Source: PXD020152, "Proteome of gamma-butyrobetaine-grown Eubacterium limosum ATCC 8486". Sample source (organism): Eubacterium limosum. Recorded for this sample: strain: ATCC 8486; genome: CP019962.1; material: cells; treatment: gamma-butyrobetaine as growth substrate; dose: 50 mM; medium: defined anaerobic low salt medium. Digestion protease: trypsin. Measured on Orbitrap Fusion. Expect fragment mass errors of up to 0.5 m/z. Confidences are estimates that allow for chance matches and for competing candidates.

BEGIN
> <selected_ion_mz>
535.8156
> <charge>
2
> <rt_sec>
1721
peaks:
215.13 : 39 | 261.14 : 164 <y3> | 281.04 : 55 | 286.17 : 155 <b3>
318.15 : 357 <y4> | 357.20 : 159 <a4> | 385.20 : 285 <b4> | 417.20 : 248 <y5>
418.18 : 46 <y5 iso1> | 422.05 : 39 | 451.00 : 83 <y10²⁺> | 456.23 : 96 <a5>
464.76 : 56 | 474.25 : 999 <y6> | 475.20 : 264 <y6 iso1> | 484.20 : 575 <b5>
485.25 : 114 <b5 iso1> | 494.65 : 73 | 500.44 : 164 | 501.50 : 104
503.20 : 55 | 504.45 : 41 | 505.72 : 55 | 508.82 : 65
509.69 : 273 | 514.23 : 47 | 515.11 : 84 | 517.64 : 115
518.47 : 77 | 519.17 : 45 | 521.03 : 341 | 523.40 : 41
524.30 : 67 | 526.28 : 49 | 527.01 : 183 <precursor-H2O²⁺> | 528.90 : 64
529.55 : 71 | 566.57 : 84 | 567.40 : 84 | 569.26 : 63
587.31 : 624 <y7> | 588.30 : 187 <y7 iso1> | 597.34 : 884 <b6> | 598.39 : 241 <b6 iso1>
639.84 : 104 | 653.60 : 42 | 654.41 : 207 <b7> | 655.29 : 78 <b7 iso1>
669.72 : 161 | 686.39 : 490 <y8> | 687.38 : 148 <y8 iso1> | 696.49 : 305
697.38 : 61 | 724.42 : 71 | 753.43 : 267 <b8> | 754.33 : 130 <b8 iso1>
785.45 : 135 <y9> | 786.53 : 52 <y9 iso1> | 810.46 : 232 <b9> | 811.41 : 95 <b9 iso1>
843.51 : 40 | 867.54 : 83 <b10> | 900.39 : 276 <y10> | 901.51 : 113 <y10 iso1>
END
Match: GIDVVIGVGGGK
How sure: confident
Modifications: none
Monoisotopic mass: 1069.6132 Da
Precursor error: +3.3 ppm
Matched intensity: 72%
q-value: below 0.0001
Neutral mass: 1069.617 Da
Stretches of unproven order: G1-I2, G11-K12